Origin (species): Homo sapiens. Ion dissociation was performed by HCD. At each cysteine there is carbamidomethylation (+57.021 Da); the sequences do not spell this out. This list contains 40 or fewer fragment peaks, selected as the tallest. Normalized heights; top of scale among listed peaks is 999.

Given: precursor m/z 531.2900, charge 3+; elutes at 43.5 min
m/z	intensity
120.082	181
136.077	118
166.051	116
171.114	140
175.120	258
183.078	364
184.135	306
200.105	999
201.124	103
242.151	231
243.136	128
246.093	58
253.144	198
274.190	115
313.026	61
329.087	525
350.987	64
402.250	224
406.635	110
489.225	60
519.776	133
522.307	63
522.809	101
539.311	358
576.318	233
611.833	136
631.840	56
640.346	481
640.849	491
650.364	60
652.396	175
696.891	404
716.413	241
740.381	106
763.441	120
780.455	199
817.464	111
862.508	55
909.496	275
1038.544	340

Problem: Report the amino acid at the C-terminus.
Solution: R, arginine.

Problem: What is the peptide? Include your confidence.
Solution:
#1 AQIGALEEQLHQVR 90%

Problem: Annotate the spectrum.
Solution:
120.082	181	?
136.077	118	?
166.051	116	?
171.114	140	int IG
175.120	258	y1
183.078	364	b2-NH3
184.135	306	?
200.105	999	b2
201.124	103	?
242.151	231	int QI
243.136	128	int LE
246.093	58	?
253.144	198	?
274.190	115	y2
313.026	61	?
329.087	525	?
350.987	64	?
402.250	224	y3
406.635	110	?
489.225	60	?
519.776	133	y8++
522.307	63	?
522.809	101	?
539.311	358	y4
576.318	233	y9++
611.833	136	y10++
631.840	56	y11-NH3++
640.346	481	y11++
640.849	491	y11++ 13C
650.364	60	?
652.396	175	y5
696.891	404	y12++
716.413	241	?
740.381	106	?
763.441	120	?
780.455	199	y6
817.464	111	?
862.508	55	?
909.496	275	y7
1038.544	340	y8

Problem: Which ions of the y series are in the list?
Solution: y1, y2, y3, y4, y5, y6, y7, y8, y9, y10, y11 and y12.

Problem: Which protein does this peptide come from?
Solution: Keratin, type I cytoskeletal 25 (KRT25, Q7Z3Z0), residues 343 to 356; the same sequence is also encoded elsewhere (other genes: 2).